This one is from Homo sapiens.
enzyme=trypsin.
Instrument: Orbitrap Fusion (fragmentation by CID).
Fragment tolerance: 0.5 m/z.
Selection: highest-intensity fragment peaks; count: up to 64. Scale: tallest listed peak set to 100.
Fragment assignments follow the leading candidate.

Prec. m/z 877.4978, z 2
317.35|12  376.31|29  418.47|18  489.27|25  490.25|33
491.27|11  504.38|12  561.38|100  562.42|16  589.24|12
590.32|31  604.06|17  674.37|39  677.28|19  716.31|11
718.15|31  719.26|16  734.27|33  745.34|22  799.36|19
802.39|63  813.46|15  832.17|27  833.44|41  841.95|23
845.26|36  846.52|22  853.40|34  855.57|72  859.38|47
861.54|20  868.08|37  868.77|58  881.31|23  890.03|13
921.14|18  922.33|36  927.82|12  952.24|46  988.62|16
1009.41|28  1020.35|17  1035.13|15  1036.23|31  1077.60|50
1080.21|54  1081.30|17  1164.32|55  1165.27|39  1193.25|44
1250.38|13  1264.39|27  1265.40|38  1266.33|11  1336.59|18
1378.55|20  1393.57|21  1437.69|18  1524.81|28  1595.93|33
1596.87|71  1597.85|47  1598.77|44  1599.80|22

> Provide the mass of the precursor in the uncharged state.
By the relation M = (m/z − 1.00728) × 2, M is 1752.981 Da.

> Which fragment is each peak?
376.31 → y1
489.27 → b3
504.38 → y2
561.38 → y3
562.42 → y3 13C
590.32 → b4
674.37 → y4
677.28 → b5
716.31 → b6-H2O
734.27 → b6
745.34 → y5
802.39 → y6
868.08 → p-H2O 2+
881.31 → b7
952.24 → b8
1009.41 → b9
1020.35 → y8
1077.60 → y9
1080.21 → b10
1081.30 → b10 13C
1164.32 → y10
1165.27 → y10 13C
1193.25 → b11
1250.38 → b12
1265.40 → y11
1266.33 → y11 13C
1336.59 → y12
1378.55 → b13
1437.69 → y13

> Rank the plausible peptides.
(tmt)-STATSGFAGAIGQK(tmt) (prob. 0.99)

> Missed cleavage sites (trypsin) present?
No.